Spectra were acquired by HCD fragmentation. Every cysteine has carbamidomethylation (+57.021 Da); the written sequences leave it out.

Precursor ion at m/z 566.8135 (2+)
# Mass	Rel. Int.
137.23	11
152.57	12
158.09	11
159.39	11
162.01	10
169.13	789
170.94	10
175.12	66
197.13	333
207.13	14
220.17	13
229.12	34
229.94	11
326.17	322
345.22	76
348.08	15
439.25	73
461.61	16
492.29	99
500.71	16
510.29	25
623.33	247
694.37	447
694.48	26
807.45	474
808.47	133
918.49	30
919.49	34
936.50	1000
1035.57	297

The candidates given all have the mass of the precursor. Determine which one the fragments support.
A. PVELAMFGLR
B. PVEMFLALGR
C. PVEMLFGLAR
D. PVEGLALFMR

The answer is A.

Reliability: 99%
Ion assignments:
- y_1-NH3, 158.09
- a_2, 169.13
- y_1, 175.12
- b_2, 197.13
- internal VE, 229.12
- b_3, 326.17
- y_3, 345.22
- b_4, 439.25
- y_4, 492.29
- b_5, 510.29
- y_5, 623.33
- y_6, 694.37
- y_7, 807.45
- y_8-H2O, 918.49
- y_8-H2O+i, 919.49
- y_8, 936.50
- y_9, 1035.57